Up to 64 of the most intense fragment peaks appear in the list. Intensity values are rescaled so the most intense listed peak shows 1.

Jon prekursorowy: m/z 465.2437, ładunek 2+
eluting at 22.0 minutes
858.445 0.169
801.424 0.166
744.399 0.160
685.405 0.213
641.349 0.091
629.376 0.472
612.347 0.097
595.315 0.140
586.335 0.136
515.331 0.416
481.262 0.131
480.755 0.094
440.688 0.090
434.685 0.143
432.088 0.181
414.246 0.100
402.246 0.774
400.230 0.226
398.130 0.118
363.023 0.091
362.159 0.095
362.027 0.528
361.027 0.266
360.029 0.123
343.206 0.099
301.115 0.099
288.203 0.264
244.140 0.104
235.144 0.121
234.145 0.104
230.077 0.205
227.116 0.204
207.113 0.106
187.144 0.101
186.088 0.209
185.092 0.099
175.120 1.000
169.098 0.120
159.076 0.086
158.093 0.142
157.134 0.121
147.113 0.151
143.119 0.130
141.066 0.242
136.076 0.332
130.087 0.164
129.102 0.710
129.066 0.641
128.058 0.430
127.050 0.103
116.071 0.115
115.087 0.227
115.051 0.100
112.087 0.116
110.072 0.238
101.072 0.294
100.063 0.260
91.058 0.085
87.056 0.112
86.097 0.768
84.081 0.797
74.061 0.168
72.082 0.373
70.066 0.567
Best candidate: AGGDNLNIR
Assignment confidence: near certain, 99%
Molecular formula: C37H64N14O14
Mass error: +0.2 ppm
Explained intensity: 41%
Neutral mass: 928.473 Da
Matched peaks:
858.445 0.169 [y8]
801.424 0.166 [y7]
744.399 0.160 [y6]
685.405 0.213 [?]
641.349 0.091 [?]
629.376 0.472 [y5]
612.347 0.097 [y5-NH3]
595.315 0.140 [?]
586.335 0.136 [?]
515.331 0.416 [y4]
481.262 0.131 [?]
480.755 0.094 [?]
440.688 0.090 [?]
434.685 0.143 [?]
432.088 0.181 [?]
414.246 0.100 [?]
402.246 0.774 [y3]
400.230 0.226 [?]
398.130 0.118 [b5-NH3]
363.023 0.091 [?]
362.159 0.095 [?]
362.027 0.528 [?]
361.027 0.266 [?]
360.029 0.123 [?]
343.206 0.099 [?]
301.115 0.099 [b4]
288.203 0.264 [y2]
244.140 0.104 [?]
235.144 0.121 [?]
234.145 0.104 [?]
230.077 0.205 [GGD internal]
227.116 0.204 [?]
207.113 0.106 [?]
187.144 0.101 [?]
186.088 0.209 [b3]
185.092 0.099 [?]
175.120 1.000 [y1]
169.098 0.120 [?]
159.076 0.086 [?]
158.093 0.142 [a3]
157.134 0.121 [?]
147.113 0.151 [?]
143.119 0.130 [?]
141.066 0.242 [?]
136.076 0.332 [?]
130.087 0.164 [?]
129.102 0.710 [?]
129.066 0.641 [b2]
128.058 0.430 [?]
127.050 0.103 [?]
116.071 0.115 [?]
115.087 0.227 [?]
115.051 0.100 [?]
112.087 0.116 [imm. R-NH3]
110.072 0.238 [?]
101.072 0.294 [a2]
100.063 0.260 [?]
91.058 0.085 [?]
87.056 0.112 [imm. N]
86.097 0.768 [imm. L/I]
84.081 0.797 [?]
74.061 0.168 [?]
72.082 0.373 [?]
70.066 0.567 [?]

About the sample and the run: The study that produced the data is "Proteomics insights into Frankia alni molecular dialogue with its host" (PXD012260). The sample is from Frankia alni ACN14a. Conditions of this sample: strain: ACN14a. Protease for the digest: trypsin. Instrument: Q Exactive.